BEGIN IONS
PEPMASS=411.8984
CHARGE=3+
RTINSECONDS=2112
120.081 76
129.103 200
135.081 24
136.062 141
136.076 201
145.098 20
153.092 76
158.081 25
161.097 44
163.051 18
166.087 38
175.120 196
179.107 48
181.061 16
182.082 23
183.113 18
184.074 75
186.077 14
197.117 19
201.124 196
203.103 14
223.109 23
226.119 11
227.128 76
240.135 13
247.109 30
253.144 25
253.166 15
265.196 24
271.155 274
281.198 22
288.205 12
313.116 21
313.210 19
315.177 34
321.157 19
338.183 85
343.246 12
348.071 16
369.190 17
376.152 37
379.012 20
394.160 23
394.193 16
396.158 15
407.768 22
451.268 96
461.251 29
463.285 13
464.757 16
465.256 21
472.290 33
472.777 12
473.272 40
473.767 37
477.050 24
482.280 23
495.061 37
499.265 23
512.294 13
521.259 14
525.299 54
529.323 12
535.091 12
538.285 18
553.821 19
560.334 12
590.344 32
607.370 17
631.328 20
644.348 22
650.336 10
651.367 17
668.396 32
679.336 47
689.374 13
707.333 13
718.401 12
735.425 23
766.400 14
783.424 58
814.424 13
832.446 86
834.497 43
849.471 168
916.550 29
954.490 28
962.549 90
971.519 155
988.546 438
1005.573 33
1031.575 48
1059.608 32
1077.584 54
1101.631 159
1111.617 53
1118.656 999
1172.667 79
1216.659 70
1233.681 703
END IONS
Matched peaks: 136.076 = immonium Y | 175.120 = y1 | 201.124 = a2 | 321.157 = y2-17 | 338.183 = y2 | 451.268 = y3 | 499.265 = b4 | 512.294 = int. IRNQ | 590.344 = y4-17 | 607.370 = y4 | 718.401 = y5-17 | 735.425 = y5 | 766.400 = b6-17 | 783.424 = b6 | 832.446 = y6-17 | 849.471 = y6 | 988.546 = y7-17 | 1005.573 = y7 | 1101.631 = y8-17 | 1118.656 = y8 | 1233.681 = prec
Candidates:
1) DIRNQRIYR 99%
Formula: C52H88N20O15
Precursor mass error: -0.3 ppm
Explained intensity: 55%
Bonds covered: 8 of 8
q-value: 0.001
Neutral mass: 1232.673 Da
Order not fixed by the main ion series: none

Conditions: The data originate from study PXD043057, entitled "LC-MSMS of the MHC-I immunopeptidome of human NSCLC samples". This one is from Homo sapiens. Experimental condition: material: lung tumor tissue; clinical group: non-small cell lung carcinoma; extract: MHC class I immunoprecipitation (W6/32), eluted peptides. The peptides under study were measured in the absence of a protease digestion step. For these measurements the instrument was orbitrap.